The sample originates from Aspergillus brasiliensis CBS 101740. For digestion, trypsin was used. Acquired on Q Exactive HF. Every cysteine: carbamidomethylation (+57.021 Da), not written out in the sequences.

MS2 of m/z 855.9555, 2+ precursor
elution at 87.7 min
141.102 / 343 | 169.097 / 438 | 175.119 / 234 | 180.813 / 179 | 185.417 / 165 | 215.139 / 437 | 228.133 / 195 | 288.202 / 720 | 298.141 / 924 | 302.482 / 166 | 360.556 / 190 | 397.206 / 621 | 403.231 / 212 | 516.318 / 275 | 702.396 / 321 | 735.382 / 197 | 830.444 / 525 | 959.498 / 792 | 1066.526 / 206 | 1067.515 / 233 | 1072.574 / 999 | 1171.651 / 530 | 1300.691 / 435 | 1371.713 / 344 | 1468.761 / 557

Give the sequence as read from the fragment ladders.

From precursor m/z 855.9555 and charge 2+, the neutral mass comes to 1709.896 Da.

y ions read from the C-terminal end; the starting point is water plus a proton (19.018):
y1 175.119: +156.101 = R
y2 288.202: +113.083 = L/I
y3 403.231: +115.029 = D
y4 516.318: +113.087 = L/I
y5 702.396: +186.078 = W
y6 830.444: +128.048 = Q
y7 959.498: +129.054 = E
y8 1072.574: +113.076 = L/I
y9 1171.651: +99.077 = V
y10 1300.691: +129.040 = E
y11 1371.713: +71.022 = A
y12 1468.761: +97.048 = P
Step from the last y ion to MH+: 242.14 = tentatively E + L/I, or K + N, order unknown

Together the steps give (242.14 Da)PAEVLEQWLDLR, with each open stretch written as its mass. Each L may be isoleucine.

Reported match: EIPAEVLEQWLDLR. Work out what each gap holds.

EI weighs 242.127, for the gap of 242.14.
The peptide's calculated mass is 1709.899 Da.

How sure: 99%
Annotated peaks:
mz,ion
175.119,y1
288.202,y2
403.231,y3
516.318,y4
702.396,y5
830.444,y6
959.498,y7
1072.574,y8
1171.651,y9
1300.691,y10
1371.713,y11
1468.761,y12
215.139,a2
141.102,int. PA-CO
169.097,int. PA
298.141,int. PAE
397.206,int. PAEV